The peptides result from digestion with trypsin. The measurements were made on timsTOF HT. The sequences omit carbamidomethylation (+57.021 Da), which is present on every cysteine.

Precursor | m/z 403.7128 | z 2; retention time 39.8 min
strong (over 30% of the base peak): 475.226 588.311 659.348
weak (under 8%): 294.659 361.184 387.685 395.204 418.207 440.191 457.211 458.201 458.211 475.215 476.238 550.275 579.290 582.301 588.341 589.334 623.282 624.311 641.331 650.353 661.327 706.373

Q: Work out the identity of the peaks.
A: y6 588.311, y5 475.226, y7 659.348, y4 418.207, y5-H2O 457.211, y5-NH3 458.201, y7-H2O 641.331, y6++ 294.659, y3 361.184

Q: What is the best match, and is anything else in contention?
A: FALGGGER (99%)

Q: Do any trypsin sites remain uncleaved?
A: It has none.

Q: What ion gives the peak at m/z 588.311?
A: Peak m/z 588.311 -> y6: the last 6 residues (LGGGER), charge 1+.

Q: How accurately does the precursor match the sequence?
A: The expected m/z is 403.7114, making the error +3.5 ppm.

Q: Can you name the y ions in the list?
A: y3, y4, y5, y6 and y7.